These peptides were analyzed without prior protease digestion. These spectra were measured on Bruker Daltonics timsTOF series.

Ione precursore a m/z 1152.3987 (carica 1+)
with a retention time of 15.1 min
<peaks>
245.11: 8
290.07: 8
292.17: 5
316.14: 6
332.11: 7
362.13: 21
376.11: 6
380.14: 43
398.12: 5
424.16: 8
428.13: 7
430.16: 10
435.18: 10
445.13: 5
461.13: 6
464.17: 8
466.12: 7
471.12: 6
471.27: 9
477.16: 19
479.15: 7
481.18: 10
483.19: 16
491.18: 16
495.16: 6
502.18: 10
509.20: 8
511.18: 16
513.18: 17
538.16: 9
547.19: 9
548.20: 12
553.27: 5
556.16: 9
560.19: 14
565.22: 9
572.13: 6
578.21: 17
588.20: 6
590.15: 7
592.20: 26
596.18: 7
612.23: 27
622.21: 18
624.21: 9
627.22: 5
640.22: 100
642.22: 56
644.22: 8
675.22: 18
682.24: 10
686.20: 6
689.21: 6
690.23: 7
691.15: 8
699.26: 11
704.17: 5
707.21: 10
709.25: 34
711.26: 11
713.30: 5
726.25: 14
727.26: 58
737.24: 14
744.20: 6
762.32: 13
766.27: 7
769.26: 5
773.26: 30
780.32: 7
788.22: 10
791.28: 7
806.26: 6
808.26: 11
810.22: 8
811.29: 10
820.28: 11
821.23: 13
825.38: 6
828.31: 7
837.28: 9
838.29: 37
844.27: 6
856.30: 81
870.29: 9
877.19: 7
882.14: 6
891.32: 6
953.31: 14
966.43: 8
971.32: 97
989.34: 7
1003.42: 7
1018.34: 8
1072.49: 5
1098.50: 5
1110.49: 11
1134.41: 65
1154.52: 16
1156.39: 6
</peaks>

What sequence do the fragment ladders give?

The precursor at m/z 1152.3987, charge 1+, has a neutral mass of 1151.391 Da.

y ions: C-terminus first, starting mass water plus a proton (19.018):
y? 513.18: +494.16 = residues left unassigned
y? 642.22: +129.04 = E
y? 773.26: +131.04 = M
y? 989.34: +216.08 = maybe C + L/I, or D + T, or E + S; order not shown
Step from the final y ion to the whole peptide (MH+): 163.06 = Y

b fragments, read from the N-terminus, starting with one proton (1.007):
b? 380.14: +379.13 = residues left unassigned
b? 511.18: +131.04 = M
b? 640.22: +129.04 = E
b? 727.26: +87.04 = S
b? 856.30: +129.04 = E
b? 971.32: +115.02 = D
The whole peptide (MH+ - H2O) lies 163.07 above the last b ion, matching Y

These steps get as far as Y(216.08 Da)MESEDY, leaving the gaps open.

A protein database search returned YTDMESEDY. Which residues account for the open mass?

216.08 Da is TD, whose residues add up to 216.075.
Total: 1151.396 Da calculated, 1151.391 Da from the precursor.

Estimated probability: 99%
Identified fragments:
* 332.11 = internal SED
* 380.14 = b3
* 477.16 = internal TDME
* 483.19 = a4
* 495.16 = y4-H2O
* 511.18 = b4
* 513.18 = y4
* 612.23 = a5
* 622.21 = b5-H2O
* 624.21 = y5-H2O
* 640.22 = b5
* 642.22 = y5
* 699.26 = a6
* 709.25 = b6-H2O
* 727.26 = b6
* 773.26 = y6
* 828.31 = a7
* 838.29 = b7-H2O
* 856.30 = b7
* 870.29 = y7-H2O
* 953.31 = b8-H2O
* 971.32 = b8
* 989.34 = y8